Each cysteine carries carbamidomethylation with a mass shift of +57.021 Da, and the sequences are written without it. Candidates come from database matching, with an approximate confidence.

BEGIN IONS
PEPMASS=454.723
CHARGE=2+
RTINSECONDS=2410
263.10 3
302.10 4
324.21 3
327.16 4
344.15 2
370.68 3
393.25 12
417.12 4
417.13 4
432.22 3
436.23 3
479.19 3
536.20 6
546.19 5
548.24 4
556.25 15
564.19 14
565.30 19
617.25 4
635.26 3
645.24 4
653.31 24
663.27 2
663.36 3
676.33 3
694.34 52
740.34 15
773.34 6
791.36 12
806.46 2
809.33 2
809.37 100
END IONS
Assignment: VDEGDFVK
Confidence: high, 99%
Mods: none
Elemental formula: C40H61N9O15
Intensity explained: 62%
Cleavages seen: 5 of 7
Measured neutral mass: 907.431 Da
Residues whose order the peaks leave open: G4-D5, V7-K8
Peak annotations: DF internal (263.10) | DEG internal (302.10) | y3 (393.25) | DEGD internal (417.13) | y5 (565.30) | b6 (663.27) | y6-H2O (676.33) | y6 (694.34) | y7-H2O (791.36) | y7 (809.37)

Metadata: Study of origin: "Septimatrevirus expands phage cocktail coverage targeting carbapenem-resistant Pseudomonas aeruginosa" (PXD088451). The enzyme used for digestion was trypsin. Recorded on timsTOF HT.